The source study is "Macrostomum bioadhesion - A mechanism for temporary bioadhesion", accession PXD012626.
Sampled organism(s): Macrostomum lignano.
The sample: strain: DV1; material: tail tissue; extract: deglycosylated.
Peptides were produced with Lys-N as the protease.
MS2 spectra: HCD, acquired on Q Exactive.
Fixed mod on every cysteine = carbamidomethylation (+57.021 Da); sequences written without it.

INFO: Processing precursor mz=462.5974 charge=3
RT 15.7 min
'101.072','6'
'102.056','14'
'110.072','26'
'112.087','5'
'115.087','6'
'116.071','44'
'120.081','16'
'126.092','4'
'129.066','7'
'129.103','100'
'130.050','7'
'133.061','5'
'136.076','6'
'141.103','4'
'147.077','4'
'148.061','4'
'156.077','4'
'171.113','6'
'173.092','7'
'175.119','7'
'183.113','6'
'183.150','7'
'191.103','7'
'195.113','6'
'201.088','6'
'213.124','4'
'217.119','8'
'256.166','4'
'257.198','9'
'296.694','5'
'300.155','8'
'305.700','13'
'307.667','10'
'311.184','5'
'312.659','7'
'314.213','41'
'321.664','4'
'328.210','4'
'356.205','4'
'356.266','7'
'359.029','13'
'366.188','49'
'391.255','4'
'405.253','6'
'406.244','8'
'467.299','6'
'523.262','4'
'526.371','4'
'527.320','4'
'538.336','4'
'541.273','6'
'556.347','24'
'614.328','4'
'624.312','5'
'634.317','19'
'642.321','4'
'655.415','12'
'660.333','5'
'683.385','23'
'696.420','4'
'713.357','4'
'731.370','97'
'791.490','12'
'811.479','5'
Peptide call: KKVAEVPGRETTA (prob. 99%)
Modifications: none
Chemical formula: C59H104N18O20
Theoretical neutral mass: 1384.7674 Da
Mass error: +2.1 ppm
Share of listed intensity explained: 52%
Backbone bonds with an ion: 7 of 12
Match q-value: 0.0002
From protein: non-specific serine/threonine protein kinase (BOX15_Mlig034205g3, A0A267EX76)
Residues: 2981-2993
Organism: Macrostomum lignano
Explained peaks: 102.056 is immonium E | 112.087 is immonium R-NH3 | 129.103 is b2++ | 171.113 is internal VA | 173.092 is y2-H2O | 191.103 is y2 | 201.088 is internal AE | 257.198 is b2 | 300.155 is internal VAE | 311.184 is internal PGR | 328.210 is b6++ | 356.266 is b3 | 366.188 is y7++ | 405.253 is b8++ | 538.336 is b5-H2O | 541.273 is internal PGRET | 556.347 is b5 | 634.317 is y6 | 642.321 is internal PGRETT | 655.415 is b6 | 713.357 is y7-H2O | 731.370 is y7